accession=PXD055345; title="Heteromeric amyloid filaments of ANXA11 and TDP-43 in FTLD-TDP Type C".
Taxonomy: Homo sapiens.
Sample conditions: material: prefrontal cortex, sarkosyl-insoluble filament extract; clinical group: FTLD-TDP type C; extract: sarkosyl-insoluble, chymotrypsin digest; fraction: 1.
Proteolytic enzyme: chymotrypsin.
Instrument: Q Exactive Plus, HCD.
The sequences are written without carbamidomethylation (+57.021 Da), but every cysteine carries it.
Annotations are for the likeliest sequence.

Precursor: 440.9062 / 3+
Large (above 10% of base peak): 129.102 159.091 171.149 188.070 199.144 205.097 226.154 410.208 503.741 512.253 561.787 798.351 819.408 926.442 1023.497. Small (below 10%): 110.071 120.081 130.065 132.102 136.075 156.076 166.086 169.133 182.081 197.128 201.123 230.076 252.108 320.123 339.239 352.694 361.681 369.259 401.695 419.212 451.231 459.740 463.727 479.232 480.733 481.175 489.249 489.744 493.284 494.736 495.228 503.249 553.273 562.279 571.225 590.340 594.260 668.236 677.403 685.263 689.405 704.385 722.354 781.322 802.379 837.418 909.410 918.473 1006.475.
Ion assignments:
- y1 +W, 205.097
- y2 +D, 320.123
- y4 +HN, 571.225
- y5 +N, 685.263
- y6 +L, 798.351
- y7 +K, 926.442
- y7^2, 463.727
- y8 +P, 1023.497
- y8^2, 512.253
- y9^2 +V, 561.787
- b2 +VV, 199.144
- y5-NH3, 668.236
- y6-NH3, 781.322
- y8-NH3, 1006.475
- y8-H2O^2, 503.249
- y8-NH3^2, 503.741
- y9-NH3^2, 553.273
- a2, 171.149
- internal VP-CO, 169.133
- internal VP, 197.128
- internal PK, 226.154
- internal ND, 230.076
- internal NH, 252.108
- internal PKL, 339.239
- internal LNHN, 479.232
- internal NHND, 481.175
- internal KLNH, 493.284
- internal PKLNH, 590.340
- internal PKLNHN, 704.385
- imm H, 110.071
- imm W, 159.091
Potential peptides:
- VVVPKLNHNDW 99%
PTMs: none | Precursor mass error: -1.4 ppm | Share of listed intensity explained: 68% | Protein match: V-type proton ATPase subunit C 1 (ATP6V1C1, P21283) | Protein's organism: Homo sapiens | Measured neutral mass: 1319.697 Da